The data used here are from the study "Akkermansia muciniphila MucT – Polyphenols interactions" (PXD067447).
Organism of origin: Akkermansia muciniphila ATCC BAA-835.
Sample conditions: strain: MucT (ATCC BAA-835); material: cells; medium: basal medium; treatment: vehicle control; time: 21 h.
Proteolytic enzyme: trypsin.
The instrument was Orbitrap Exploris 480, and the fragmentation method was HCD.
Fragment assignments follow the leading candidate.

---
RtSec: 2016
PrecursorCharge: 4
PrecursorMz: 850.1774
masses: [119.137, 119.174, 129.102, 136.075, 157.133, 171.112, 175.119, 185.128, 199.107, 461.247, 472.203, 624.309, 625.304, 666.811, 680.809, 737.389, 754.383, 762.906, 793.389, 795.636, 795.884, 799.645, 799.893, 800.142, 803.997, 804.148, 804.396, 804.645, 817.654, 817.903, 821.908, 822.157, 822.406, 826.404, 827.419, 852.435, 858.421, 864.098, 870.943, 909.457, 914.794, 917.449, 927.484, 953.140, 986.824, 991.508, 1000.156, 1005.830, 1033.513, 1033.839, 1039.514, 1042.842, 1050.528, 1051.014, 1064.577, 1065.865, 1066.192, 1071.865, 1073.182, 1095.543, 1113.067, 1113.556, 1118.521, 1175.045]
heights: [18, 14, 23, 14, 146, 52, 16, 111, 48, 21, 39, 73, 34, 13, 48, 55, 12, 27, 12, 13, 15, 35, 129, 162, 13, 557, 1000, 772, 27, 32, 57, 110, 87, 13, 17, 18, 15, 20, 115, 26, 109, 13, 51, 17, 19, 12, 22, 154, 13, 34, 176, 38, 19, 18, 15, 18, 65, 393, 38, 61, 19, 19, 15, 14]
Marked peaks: 136.075 is imm Y; 157.133 is a2; 175.119 is y1; 185.128 is b2; 461.247 is y4; 472.203 is internal-PTGTD; 624.309 is y5; 737.389 is y6; 754.383 is y13-NH3++; 762.906 is y13++; 804.148 is y28++++; 804.396 is y28++++ M+1; 804.645 is y28++++ M+2; 821.908 is y29++++; 822.157 is y29++++ M+1; 822.406 is y29++++ M+2; 827.419 is y14++; 870.943 is y15++; 914.794 is y23+++; 927.484 is y16++; 953.140 is y24+++; 986.824 is y25+++; 991.508 is y17++; 1005.830 is y26+++; 1039.514 is y27+++; 1071.865 is y28+++; 1095.543 is y29+++; 1113.067 is y19++
Candidate peptides:
- IAPTGTDVRFDENQISEGRNFANKLYNATR: 99%
Mods: none
Molecular formula: C146H229N45O49
Precursor error: -0.2 ppm
Bond coverage: 17 of 29
Source protein: Valine--tRNA ligase (valS, B2UMS7)
Protein positions: 563-592
Taxon: Akkermansia muciniphila
Measured neutral mass: 3396.680 Da